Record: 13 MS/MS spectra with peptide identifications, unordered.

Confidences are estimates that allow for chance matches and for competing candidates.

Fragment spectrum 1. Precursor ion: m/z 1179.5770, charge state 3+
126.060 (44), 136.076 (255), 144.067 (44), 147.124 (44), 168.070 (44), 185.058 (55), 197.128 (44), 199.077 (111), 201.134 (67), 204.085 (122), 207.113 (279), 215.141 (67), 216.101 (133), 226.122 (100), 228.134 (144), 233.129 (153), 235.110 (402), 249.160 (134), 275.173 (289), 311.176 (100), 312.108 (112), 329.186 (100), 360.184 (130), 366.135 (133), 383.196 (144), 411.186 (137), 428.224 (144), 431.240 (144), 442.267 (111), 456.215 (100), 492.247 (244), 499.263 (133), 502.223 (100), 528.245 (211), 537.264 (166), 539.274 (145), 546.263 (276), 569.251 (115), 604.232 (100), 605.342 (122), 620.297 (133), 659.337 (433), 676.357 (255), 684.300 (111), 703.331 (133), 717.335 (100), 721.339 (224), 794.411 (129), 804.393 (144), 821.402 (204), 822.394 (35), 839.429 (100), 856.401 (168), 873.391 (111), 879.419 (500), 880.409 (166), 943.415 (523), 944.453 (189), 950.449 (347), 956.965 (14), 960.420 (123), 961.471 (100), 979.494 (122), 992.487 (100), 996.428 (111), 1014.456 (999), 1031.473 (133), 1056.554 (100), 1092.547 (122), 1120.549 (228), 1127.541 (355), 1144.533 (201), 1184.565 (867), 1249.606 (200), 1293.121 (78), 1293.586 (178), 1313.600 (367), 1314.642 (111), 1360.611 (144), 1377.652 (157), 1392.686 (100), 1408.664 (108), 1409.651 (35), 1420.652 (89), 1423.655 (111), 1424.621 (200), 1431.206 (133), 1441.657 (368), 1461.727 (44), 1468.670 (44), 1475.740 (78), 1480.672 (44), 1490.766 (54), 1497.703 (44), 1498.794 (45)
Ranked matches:
  AYLTNLYLSADSDKVQEAIQEGIASATM(ox)FDGAK	0.90
Peak annotations: 1014.456: y(10)+, 1184.565: y(12)+, 943.415: y(9)+, 879.419: y(9)-CH4SO+, 659.337: b(6)-NH3+, 235.110: b(2)+, 1441.657: y(14)+, 1313.600: y(13)+, 1127.541: y(11)+, 275.173: y(3)+, 207.113: a(2)+, 546.263: b(5)-NH3+, 136.076: imm Y, 676.357: b(6)+, 492.247: internal YLTN, 721.339: y(14)++, 1249.606: y(24)++, 1424.621: y(14)-NH3+, 856.401: y(8)+, 537.264: y(5)+, 228.134: internal NL, 804.393: y(16)-H2O++, 1431.206: y(27)++, 442.267: internal LTNL, 684.300: y(6)+, 996.428: y(10)-H2O+, 1423.655: y(14)-H2O+, 839.429: b(7)+, 1293.121: y(25)++, 215.141: internal LT, 197.128: internal LT-H2O, 822.394: b(7)-NH3+, 1409.651: b(13)-H2O+

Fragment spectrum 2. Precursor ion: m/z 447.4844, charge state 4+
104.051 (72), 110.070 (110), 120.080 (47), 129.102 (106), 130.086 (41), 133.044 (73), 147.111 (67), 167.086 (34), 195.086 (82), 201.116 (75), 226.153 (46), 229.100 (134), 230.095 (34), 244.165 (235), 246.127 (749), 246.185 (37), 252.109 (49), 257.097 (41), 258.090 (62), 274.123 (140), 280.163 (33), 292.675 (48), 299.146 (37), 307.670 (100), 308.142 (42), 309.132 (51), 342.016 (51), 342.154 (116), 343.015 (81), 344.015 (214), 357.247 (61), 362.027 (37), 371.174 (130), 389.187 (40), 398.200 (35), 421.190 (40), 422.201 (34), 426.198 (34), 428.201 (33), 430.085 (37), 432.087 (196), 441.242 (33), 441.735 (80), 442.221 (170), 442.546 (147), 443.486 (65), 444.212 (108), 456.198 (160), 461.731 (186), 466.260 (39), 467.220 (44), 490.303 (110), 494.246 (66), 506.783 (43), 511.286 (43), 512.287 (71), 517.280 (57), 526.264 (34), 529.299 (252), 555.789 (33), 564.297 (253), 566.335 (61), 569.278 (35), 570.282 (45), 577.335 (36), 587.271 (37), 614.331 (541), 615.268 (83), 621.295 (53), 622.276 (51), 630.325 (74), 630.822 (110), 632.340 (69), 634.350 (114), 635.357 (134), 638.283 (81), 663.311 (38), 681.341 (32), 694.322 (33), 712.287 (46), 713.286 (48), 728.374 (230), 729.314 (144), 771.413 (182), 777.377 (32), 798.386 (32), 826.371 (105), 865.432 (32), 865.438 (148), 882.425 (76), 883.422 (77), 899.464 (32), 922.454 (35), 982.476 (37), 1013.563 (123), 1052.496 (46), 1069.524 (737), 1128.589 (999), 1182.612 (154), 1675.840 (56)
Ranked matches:
  LKGETMDLQHGSPFVK	0.99
Species: Sus scrofa
Peak annotations: 564.297: y(10)++, 529.299: b(5)+, 771.413: y(7)+, 634.350: y(6)+, 490.303: y(4)+, 110.070: imm H, 129.102: y(1)-H2O+, 104.051: imm M, 147.111: y(1)+, 621.295: y(11)-NH3++, 120.080: imm F, 506.783: y(9)++, 511.286: b(5)-H2O+, 130.086: y(1)-NH3+, 246.185: y(2)+, 577.335: y(5)+, 441.242: y(8)-H2O++, 555.789: y(10)-NH3++, 280.163: y(5)-H2O++, 899.464: y(8)+

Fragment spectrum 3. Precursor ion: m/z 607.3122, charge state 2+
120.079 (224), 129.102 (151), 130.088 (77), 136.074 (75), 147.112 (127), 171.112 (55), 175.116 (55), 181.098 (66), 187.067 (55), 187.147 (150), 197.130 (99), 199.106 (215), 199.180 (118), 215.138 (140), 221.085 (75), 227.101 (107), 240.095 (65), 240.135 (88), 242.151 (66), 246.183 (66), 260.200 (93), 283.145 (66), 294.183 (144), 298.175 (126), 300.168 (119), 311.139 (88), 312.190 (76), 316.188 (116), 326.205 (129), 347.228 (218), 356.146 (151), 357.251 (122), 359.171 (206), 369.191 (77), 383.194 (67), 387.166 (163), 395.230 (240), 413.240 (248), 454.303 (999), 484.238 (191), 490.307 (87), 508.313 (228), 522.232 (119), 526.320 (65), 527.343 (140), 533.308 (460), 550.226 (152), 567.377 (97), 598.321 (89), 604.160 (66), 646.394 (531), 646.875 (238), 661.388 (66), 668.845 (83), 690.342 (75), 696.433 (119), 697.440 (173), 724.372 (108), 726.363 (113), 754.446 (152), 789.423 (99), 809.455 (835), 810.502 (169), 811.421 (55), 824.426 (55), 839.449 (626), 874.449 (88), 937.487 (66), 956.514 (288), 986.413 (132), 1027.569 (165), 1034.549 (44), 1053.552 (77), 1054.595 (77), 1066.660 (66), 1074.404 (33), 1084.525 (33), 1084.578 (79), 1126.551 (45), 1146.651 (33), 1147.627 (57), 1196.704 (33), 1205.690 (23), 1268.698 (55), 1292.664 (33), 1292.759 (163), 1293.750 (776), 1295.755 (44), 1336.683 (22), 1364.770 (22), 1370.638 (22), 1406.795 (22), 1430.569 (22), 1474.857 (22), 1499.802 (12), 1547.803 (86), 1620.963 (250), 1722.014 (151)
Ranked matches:
  EGAFYLWTVK	0.90
Peak annotations: 809.455: y(6)+, 646.394: y(5)+, 533.308: y(4)+, 956.514: y(7)+, 120.079: imm F, 347.228: y(3)+, 1027.569: y(8)+, 387.166: b(4)-H2O+, 550.226: b(5)-H2O+, 129.102: y(1)-H2O+, 147.112: y(1)+, 598.321: precursor-H2O++, 1084.578: y(9)+, 130.088: y(1)-NH3+, 136.074: imm Y, 246.183: y(2)+, 240.095: b(3)-H2O+

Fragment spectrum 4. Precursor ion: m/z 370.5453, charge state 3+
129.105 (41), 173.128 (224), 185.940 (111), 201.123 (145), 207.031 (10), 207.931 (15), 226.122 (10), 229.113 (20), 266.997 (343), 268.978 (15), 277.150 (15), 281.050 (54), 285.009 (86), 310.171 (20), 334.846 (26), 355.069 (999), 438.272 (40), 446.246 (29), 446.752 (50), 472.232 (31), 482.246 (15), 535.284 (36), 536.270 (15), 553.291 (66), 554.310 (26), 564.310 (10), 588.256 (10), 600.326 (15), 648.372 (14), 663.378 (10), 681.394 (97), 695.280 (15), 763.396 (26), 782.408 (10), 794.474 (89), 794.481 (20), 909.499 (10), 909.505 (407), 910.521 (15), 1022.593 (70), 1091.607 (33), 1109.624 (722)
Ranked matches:
  SIDLKDKYK	0.99
Peak annotations: 1109.624: precursor+, 909.505: y(7)+, 173.128: a(2)+, 201.123: b(2)+, 681.394: y(5)+, 794.474: y(6)+, 1022.593: y(8)+, 553.291: y(4)+, 438.272: y(3)+, 535.284: y(4)-H2O+, 446.246: y(7)-H2O++, 310.171: y(2)+, 277.150: y(4)++, 536.270: y(4)-NH3+, 663.378: y(5)-H2O+

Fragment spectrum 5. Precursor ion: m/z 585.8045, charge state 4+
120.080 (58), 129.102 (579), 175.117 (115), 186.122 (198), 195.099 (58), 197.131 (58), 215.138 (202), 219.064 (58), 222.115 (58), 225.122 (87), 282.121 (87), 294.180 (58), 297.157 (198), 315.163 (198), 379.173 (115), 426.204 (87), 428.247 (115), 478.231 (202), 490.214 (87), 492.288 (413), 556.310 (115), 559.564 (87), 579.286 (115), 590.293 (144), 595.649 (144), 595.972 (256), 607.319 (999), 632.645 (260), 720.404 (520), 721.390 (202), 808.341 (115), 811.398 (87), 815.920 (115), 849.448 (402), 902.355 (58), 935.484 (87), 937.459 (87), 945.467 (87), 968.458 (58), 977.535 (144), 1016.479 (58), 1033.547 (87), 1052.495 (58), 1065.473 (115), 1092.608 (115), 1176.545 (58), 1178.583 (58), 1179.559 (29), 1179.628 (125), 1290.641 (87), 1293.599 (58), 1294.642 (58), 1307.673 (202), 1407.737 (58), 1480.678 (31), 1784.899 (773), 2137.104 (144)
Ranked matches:
  GKELQPGSHVQSDKEIDAFVR	0.99
Species: Sus scrofa
Peak annotations: 607.319: y(5)+, 1784.899: y(16)+, 720.404: y(6)+, 492.288: y(4)+, 849.448: y(7)+, 1307.673: y(11)+, 186.122: b(2)+, 297.157: b(3)-H2O+, 315.163: b(3)+, 590.293: y(10)++, 977.535: y(8)+, 2137.104: y(19)-H2O+, 175.117: y(1)+, 379.173: internal PGSH, 428.247: b(4)+, 556.310: b(5)+, 815.920: y(14)++, 282.121: internal GSH, 1033.547: b(10)+, 1290.641: y(11)-NH3+, 120.080: imm F

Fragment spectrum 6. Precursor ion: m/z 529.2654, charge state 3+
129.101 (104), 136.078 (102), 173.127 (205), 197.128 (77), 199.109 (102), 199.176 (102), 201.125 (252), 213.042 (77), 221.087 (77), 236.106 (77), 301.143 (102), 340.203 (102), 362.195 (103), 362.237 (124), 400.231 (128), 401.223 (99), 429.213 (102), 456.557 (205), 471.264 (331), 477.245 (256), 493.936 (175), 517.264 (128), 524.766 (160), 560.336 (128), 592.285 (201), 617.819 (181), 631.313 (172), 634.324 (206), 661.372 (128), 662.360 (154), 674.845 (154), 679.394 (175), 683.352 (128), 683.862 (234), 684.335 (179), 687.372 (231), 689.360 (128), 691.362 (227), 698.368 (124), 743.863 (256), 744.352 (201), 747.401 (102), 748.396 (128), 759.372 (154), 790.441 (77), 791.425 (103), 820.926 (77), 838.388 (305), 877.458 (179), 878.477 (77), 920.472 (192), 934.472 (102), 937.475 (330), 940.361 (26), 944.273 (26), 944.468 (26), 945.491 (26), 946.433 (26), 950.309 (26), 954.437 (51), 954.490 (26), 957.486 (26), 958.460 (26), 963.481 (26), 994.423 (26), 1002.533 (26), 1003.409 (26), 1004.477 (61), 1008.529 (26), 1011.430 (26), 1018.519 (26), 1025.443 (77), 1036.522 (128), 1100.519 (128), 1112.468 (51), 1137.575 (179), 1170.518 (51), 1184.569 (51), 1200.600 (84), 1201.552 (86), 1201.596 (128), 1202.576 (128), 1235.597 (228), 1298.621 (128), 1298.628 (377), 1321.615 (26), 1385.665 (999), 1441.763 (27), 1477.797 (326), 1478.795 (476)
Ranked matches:
  VTSPTYVM(ox)VDDSKK	0.99
Species: Sus scrofa
Peak annotations: 1385.665: y(12)+, 1298.628: y(11)+, 937.475: y(8)+, 838.388: y(7)+, 743.863: y(13)++, 201.125: b(2)+, 691.362: y(6)+, 173.127: a(2)+, 592.285: y(5)+, 684.335: y(12)-H2O++, 1137.575: y(10)-CH4SO+, 631.313: b(6)-H2O+, 748.396: b(7)+, 1100.519: y(9)+, 1201.596: y(10)+, 362.237: y(3)+, 129.101: y(1)-H2O+, 136.078: imm Y, 1184.569: y(10)-NH3+

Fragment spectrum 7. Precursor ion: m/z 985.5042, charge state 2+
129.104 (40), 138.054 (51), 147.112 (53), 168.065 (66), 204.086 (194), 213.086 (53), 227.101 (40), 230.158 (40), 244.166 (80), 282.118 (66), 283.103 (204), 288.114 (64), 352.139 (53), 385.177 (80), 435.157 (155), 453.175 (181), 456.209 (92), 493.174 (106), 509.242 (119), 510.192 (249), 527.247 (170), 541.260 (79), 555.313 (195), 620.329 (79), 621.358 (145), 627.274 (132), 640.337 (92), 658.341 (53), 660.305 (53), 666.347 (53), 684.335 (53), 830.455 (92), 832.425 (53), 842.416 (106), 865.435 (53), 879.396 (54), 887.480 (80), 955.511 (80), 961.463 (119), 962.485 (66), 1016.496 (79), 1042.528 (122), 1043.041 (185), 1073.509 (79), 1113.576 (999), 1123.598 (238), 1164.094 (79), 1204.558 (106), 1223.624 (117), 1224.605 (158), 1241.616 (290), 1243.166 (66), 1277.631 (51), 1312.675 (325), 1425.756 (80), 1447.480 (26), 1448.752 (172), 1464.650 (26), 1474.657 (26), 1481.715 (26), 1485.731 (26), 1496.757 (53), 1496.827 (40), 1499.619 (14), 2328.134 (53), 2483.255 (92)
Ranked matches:
  SVSEAALAQPEGPLGTDSLK	0.90
Peak annotations: 1113.576: y(11)+, 1312.675: y(13)+, 1241.616: y(12)+, 527.247: b(6)-H2O+, 1224.605: y(12)-NH3+, 1223.624: y(12)-H2O+, 456.209: b(5)-H2O+, 640.337: b(7)-H2O+, 830.455: y(8)+, 385.177: b(4)-H2O+, 887.480: y(9)+, 1425.756: y(14)+, 620.329: y(6)+, 147.112: y(1)+, 658.341: b(7)+, 129.104: y(1)-H2O+

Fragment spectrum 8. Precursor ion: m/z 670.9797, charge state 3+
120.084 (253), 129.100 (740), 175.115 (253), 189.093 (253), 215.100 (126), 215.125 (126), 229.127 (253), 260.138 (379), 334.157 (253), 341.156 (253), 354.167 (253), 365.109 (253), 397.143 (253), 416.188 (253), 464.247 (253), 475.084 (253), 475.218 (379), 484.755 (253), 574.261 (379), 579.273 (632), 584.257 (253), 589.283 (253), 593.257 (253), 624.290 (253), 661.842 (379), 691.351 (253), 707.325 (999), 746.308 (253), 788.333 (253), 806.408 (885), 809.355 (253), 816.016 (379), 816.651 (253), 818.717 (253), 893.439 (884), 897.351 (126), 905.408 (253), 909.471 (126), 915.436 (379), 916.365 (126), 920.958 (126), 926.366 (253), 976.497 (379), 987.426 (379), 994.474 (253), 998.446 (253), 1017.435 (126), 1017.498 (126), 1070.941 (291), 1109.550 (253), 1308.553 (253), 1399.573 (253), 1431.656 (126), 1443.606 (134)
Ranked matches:
  SLAQDTSAQDTSVQDTSTR	0.90
Peak annotations: 707.325: y(6)+, 806.408: y(7)+, 893.439: y(8)+, 579.273: y(5)+, 354.167: y(6)++, 464.247: y(4)+, 994.474: y(9)+, 1017.435: b(10)+

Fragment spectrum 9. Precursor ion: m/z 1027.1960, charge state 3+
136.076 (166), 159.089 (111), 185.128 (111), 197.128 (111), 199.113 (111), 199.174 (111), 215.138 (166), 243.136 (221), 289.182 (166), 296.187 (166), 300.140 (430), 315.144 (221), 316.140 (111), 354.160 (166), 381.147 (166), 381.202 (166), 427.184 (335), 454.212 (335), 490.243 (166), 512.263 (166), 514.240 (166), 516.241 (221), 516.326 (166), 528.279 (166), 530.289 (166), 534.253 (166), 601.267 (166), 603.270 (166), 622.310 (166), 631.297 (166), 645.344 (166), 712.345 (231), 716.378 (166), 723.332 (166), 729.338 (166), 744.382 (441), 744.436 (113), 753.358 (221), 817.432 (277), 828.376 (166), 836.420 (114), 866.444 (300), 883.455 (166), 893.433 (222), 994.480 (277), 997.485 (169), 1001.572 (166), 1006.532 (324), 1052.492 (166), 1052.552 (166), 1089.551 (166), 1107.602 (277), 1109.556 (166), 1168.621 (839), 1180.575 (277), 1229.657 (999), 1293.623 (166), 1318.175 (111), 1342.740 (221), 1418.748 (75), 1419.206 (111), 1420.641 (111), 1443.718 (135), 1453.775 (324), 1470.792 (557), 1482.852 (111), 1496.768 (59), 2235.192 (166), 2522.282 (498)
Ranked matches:
  LEDSLWTGLTDQHIQIPMAITAENLAAK	0.90
Species: Sus scrofa
Peak annotations: 1229.657: y(12)+, 1168.621: y(22)++, 1470.792: y(14)+, 2522.282: y(23)+, 427.184: b(4)-H2O+, 1453.775: y(14)-NH3+, 817.432: y(8)+, 243.136: b(2)+, 1342.740: y(13)+, 997.485: b(9)-H2O+, 215.138: a(2)+, 289.182: y(3)+, 381.147: internal DQH, 645.344: y(6)+, 1001.572: y(10)+, 2235.192: y(21)+, 159.089: imm W, 1318.175: y(24)++, 1419.206: y(26)++

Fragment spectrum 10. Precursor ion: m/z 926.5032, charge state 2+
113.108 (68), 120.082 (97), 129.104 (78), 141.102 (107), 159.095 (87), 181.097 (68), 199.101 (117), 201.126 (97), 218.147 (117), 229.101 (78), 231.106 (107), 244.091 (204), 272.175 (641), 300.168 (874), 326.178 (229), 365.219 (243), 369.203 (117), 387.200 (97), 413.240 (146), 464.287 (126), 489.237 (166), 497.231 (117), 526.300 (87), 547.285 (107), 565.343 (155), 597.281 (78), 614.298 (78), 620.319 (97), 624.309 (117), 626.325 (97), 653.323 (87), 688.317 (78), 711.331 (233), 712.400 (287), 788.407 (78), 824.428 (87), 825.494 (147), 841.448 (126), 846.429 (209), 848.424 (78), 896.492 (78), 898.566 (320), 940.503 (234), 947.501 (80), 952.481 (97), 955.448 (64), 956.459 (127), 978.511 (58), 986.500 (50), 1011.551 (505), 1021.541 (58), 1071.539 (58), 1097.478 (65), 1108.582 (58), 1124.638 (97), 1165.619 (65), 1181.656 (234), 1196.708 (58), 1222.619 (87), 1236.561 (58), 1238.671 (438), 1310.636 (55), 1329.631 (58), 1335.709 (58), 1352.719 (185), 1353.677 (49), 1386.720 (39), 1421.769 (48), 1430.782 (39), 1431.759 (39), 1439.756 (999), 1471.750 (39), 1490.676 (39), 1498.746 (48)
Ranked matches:
  IWISNGGLADLFTVFAK	0.99
Species: Sus scrofa
Peak annotations: 1439.756: y(14)+, 300.168: b(2)+, 272.175: a(2)+, 1011.551: y(9)+, 1238.671: y(12)+, 712.400: y(6)+, 365.219: y(3)+, 940.503: y(8)+, 1181.656: y(11)+, 1352.719: y(13)+, 565.343: y(5)+, 825.494: y(7)+, 413.240: internal LADL, 464.287: y(4)+, 841.448: b(8)+, 218.147: y(2)+, 120.082: imm F, 201.126: y(2)-NH3+, 387.200: internal WIS, 1124.638: y(10)+, 824.428: b(8)-NH3+, 129.104: y(1)-H2O+, 1335.709: y(13)-NH3+, 1421.769: y(14)-H2O+

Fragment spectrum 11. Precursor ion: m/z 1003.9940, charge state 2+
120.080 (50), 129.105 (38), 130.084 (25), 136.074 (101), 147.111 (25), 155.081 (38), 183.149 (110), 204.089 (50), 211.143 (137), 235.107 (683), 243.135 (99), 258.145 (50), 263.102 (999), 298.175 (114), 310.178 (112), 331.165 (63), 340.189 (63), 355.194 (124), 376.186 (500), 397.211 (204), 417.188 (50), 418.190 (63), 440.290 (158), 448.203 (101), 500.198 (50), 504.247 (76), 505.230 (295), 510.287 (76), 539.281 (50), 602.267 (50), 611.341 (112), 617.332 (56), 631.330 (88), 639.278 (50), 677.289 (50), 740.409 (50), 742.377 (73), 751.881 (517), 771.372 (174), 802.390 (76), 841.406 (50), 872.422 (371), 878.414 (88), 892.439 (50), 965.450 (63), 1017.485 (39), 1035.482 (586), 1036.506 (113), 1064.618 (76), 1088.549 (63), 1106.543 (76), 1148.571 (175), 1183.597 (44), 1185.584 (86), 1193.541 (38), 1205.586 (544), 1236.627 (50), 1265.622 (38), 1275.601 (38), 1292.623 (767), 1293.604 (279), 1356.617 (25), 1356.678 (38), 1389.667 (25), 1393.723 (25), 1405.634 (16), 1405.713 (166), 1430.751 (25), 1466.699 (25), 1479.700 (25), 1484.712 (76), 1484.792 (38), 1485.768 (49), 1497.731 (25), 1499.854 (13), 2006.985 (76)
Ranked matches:
  DFLEPLSGLYTC(cam)TLSYK	0.99
Species: Sus scrofa
Peak annotations: 263.102: b(2)+, 1292.623: y(11)+, 235.107: a(2)+, 1035.482: y(8)+, 1205.586: y(10)+, 751.881: y(13)++, 376.186: b(3)+, 872.422: y(7)+, 505.230: b(4)+, 397.211: y(3)+, 1148.571: y(9)+, 771.372: y(6)+, 1405.713: y(12)+, 211.143: internal PL, 298.175: internal PLS, 611.341: y(5)+, 310.178: y(2)+, 183.149: internal PL-CO, 136.074: imm Y, 243.135: internal LE, 2006.985: precursor+, 510.287: y(4)+, 802.390: b(7)+, 340.189: internal LEP, 120.080: imm F, 258.145: internal LSG, 841.406: b(8)-H2O+, 1236.627: b(11)+, 1017.485: y(8)-H2O+, 1275.601: y(11)-NH3+, 130.084: y(1)-NH3+, 147.111: y(1)+, 1479.700: b(13)-H2O+

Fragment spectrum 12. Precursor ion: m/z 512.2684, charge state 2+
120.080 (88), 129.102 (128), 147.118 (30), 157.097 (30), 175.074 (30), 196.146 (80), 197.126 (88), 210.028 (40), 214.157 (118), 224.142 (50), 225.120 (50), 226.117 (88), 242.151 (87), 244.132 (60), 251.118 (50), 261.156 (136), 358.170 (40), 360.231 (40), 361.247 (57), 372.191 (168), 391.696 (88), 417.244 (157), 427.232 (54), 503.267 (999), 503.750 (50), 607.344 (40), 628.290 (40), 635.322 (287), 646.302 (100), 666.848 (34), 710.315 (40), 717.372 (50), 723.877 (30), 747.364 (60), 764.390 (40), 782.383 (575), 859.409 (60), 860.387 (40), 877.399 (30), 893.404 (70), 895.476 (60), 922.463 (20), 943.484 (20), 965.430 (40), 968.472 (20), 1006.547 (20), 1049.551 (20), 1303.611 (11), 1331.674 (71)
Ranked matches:
  QLFMSGVNK	0.99
Peak annotations: 503.267: precursor-H2O++, 782.383: y(7)+, 635.322: y(6)+, 372.191: b(3)-NH3+, 417.244: y(4)+, 261.156: y(2)+, 129.102: y(1)-H2O+, 214.157: a(2)+, 646.302: b(6)-H2O+, 120.080: imm F, 391.696: y(7)++, 242.151: b(2)+, 244.132: y(2)-NH3+, 859.409: b(8)-H2O+, 895.476: y(8)+, 224.142: b(2)-H2O+, 225.120: b(2)-NH3+, 503.750: precursor-NH3++, 358.170: internal SGVN, 360.231: y(3)+, 764.390: y(7)-H2O+, 860.387: b(8)-NH3+, 157.097: internal GV

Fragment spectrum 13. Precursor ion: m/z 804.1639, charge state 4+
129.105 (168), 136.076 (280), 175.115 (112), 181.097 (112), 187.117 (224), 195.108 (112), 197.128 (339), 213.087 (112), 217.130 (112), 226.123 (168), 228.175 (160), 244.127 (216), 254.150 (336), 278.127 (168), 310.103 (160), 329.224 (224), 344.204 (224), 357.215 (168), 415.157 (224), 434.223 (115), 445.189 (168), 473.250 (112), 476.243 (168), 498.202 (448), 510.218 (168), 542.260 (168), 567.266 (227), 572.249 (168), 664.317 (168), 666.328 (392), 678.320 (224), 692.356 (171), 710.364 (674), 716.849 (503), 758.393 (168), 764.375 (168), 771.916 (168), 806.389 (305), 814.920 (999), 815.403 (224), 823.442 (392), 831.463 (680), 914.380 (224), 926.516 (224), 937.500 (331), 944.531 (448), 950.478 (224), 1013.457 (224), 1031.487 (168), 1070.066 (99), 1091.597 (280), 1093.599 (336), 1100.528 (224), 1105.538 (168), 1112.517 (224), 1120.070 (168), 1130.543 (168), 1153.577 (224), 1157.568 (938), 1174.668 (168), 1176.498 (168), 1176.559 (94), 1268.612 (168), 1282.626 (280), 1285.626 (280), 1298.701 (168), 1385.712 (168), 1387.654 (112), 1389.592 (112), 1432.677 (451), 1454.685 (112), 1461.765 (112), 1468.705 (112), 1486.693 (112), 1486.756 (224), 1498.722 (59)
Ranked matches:
  VSGLVVDTGHGVTYTVPVFQGYNLPHATER	0.90
Species: Sus scrofa
Peak annotations: 814.920: y(14)++, 1157.568: y(10)+, 710.364: y(6)+, 716.849: y(12)++, 1432.677: y(12)+, 823.442: y(7)+, 937.500: y(8)+, 806.389: y(14)-NH3++, 136.076: imm Y, 1285.626: y(11)+, 1100.528: y(9)+, 1486.756: b(15)+, 244.127: b(3)+, 692.356: y(6)-H2O+, 226.123: b(3)-H2O+, 357.215: b(4)+, 476.243: y(4)+, 542.260: y(9)-NH3++, 1268.612: y(11)-NH3+, 1385.712: b(14)+

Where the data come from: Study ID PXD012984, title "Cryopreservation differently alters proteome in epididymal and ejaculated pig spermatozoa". Organism of origin: Sus scrofa domesticus. Conditions of this sample: material: spermatozoa. The protein sample was treated with trypsin for digestion. Instrument for these spectra: TripleTOF 5600.